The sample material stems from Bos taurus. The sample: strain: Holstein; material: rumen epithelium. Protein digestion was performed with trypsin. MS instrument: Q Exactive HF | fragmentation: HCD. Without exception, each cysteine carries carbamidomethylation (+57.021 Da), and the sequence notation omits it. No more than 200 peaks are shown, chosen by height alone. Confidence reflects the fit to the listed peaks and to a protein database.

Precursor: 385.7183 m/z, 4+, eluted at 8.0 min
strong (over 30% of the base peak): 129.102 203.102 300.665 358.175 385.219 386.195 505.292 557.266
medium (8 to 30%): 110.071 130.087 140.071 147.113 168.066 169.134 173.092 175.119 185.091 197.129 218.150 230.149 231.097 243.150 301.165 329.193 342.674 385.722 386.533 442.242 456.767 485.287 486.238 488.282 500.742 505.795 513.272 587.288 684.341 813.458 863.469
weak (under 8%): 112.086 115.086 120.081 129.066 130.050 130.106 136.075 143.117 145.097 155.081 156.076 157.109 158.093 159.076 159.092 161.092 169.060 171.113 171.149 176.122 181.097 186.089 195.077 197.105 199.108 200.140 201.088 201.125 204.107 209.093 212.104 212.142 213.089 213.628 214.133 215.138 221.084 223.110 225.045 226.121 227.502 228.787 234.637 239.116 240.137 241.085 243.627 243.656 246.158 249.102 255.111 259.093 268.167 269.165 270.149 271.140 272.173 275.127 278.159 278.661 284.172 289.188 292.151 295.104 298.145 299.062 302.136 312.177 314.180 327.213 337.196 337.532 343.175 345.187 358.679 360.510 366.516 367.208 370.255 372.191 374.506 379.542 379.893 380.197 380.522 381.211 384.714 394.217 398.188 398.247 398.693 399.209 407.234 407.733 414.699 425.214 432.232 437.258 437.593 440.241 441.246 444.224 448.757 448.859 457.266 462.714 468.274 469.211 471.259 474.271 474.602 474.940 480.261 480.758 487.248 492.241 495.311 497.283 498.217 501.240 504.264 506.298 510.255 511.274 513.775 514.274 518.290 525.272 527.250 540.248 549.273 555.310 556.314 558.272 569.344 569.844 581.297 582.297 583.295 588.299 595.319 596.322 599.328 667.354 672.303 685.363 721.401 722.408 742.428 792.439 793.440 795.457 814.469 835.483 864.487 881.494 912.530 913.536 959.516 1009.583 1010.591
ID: TEATKPVAARPEAAK
Assignment confidence: 0.99
Not ruled out: none close
Modified residues: none; Molecular formula: C66H114N20O22; Monoisotopic mass: 1538.8417 Da; Error: +1.6 ppm; Share of listed intensity explained: 25%; Backbone bonds with an ion: 10 of 14; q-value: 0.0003; From protein: Collagen type VI alpha 3 chain (COL6A3, A0AAA9TAB4); Organism: Bos taurus
Assigned peaks: 147.113 (y(1)), 218.150 (y(2)), 289.188 (y(3)), 145.097 (y(3)^2), 742.428 (y(7)), 813.458 (y(8)), 407.234 (y(8)^2), 912.530 (y(9)), 456.767 (y(9)^2), 1009.583 (y(10)), 505.292 (y(10)^2), 337.196 (y(10)^3), 569.344 (y(11)^2), 379.893 (y(11)^3), 437.258 (y(13)^3), 231.097 (b(2)), 302.136 (b(3)), 129.102 (y(1)-H2O), 130.087 (y(1)-NH3), 200.140 (y(2)-H2O), 201.125 (y(2)-NH3), 795.457 (y(8)-H2O), 213.089 (b(2)-H2O), 513.272 (b(5)-H2O), 203.102 (a(2)), 381.211 (p-H2O^4), 268.167 (int PVA), 112.086 (imm(R-NH3)), 130.106 (y(1)-H2O+i), 204.107 (a(2)+i), 337.532 (y(10)^3+i), 407.733 (y(8)^2+i), 437.593 (y(13)^3+i), 457.266 (y(9)^2+i), 505.795 (y(10)^2+i), 506.298 (y(10)^2+2i), 514.274 (b(5)-H2O+i), 569.844 (y(11)^2+i), 814.469 (y(8)+i), 913.536 (y(9)+i), 1010.591 (y(10)+i)